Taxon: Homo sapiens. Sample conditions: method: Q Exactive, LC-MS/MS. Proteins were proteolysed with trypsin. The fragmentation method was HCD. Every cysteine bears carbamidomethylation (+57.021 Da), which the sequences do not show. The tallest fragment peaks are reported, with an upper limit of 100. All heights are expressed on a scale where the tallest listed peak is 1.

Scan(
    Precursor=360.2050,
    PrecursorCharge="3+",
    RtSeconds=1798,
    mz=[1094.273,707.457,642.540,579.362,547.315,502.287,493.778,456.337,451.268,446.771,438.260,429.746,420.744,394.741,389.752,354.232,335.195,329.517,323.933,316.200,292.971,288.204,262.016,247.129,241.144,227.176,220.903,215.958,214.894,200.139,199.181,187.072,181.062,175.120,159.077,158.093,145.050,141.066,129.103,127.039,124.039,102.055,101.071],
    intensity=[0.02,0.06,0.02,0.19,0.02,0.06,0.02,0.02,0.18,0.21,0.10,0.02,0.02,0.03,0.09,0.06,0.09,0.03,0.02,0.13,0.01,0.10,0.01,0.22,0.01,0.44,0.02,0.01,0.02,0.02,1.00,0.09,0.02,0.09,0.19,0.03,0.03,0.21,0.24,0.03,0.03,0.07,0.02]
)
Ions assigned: 102.055 immonium E, 158.093 y1-NH3, 159.077 a2, 175.120 y1, 187.072 b2, 288.204 y2, 354.232 y5++, 389.752 y6++, 438.260 y7-NH3++, 446.771 y7++, 451.268 y3, 502.287 y8-H2O++, 579.362 y4, 707.457 y5
ID: GENAKKYLR
ID confidence: very strong
Close rivals: none close
PTMs: none
Molecular formula: C47H79N15O14
Monoisotopic mass: 1077.5931 Da
Explained intensity: 36%
Backbone bonds with an ion: 7 of 8
Organism: Homo sapiens
Neutral mass: 1077.593 Da
Stretches of unproven order: G1-E2